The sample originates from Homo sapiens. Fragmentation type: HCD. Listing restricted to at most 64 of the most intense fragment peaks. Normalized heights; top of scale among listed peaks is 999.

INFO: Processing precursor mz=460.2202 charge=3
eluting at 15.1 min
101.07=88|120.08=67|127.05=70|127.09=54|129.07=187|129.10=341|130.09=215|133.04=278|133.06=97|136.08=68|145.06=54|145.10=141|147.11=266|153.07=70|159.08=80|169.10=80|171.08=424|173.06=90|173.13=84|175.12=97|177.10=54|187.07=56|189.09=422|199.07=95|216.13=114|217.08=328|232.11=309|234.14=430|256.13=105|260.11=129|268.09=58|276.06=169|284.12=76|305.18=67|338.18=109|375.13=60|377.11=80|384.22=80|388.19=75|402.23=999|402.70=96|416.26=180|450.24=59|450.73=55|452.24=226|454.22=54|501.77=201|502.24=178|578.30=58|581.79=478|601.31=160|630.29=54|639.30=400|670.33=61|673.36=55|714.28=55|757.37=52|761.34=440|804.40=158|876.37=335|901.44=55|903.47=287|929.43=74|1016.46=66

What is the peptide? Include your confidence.
TDC[Carbamidomethyl]VVMRDPASK
Estimated confidence: 99%
Alternative assignments: none in contention

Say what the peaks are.
129.10 -> y1-H2O, 130.09 -> y1-NH3, 133.04 -> imm(C(cam)), 147.11 -> y1, 159.08 -> internal AS, 169.10 -> internal PA, 189.09 -> a2, 199.07 -> b2-H2O, 216.13 -> y2-H2O, 217.08 -> b2, 232.11 -> internal C[Carbamidomethyl]V-CO, 234.14 -> y2, 256.13 -> internal PAS, 260.11 -> internal C[Carbamidomethyl]V, 276.06 -> internal DC[Carbamidomethyl], 284.12 -> internal DPA, 305.18 -> y3, 375.13 -> internal DC[Carbamidomethyl]V, 377.11 -> b3, 384.22 -> y4-H2O, 388.19 -> y10^3+, 402.23 -> y4, 402.70 -> y7^2+, 452.24 -> y8^2+, 454.22 -> prec-H2O^3+, 501.77 -> y9^2+, 502.24 -> internal VMRD, 581.79 -> y10^2+, 630.29 -> y11-H2O^2+, 639.30 -> y11^2+, 673.36 -> y6, 804.40 -> y7, 903.47 -> y8